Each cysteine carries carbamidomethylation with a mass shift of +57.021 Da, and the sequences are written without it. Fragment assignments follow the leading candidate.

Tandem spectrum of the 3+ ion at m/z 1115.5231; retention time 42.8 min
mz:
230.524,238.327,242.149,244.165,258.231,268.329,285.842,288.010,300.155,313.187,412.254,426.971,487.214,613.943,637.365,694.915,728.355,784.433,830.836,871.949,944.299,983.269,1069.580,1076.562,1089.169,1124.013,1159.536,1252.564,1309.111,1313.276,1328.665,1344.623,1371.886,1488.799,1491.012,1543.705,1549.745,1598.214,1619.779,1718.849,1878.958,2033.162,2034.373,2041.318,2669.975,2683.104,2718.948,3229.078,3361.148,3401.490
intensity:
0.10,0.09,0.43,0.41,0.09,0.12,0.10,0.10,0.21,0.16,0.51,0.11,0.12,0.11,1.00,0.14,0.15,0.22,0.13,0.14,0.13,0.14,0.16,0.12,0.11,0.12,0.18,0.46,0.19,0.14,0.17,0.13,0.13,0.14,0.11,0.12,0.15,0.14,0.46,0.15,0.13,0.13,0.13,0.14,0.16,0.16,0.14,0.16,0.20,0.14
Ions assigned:
244.165 → y2
412.254 → y4
637.365 → y6
784.433 → y7
1069.580 → y9
1328.665 → y12
1619.779 → y15
1718.849 → y16
1124.013 → y21 2+
1159.536 → y22 2+
1252.564 → y24 2+
1309.111 → y25 2+
1344.623 → y26 2+
242.149 → b3
313.187 → b4
728.355 → b8
1543.705 → y30-NH3 2+
300.155 → internal IAD
Best candidate: GAIADTQAIADACSSGHVAGYSGDVWFPQPAPK
Estimated probability: 90%
Matched intensity: 56%
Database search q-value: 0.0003
Measured neutral mass: 3343.547 Da
Residues whose order the peaks leave open: G1-I3, D5-Q7, A10-D11, C13-H17, A19-Y21, S22-D24, V25-W26, P28-Q29, P30-A31, P32-K33

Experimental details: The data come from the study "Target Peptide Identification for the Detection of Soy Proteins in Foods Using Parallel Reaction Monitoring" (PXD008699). Sample species: Glycine max. Recorded for this sample: material: seed (soy ingredient); extract: Tris-HCl urea DTT PVPP buffer, tryptic digest. enzyme=trypsin. Instrument used: Q Exactive. Fragmentation used: HCD.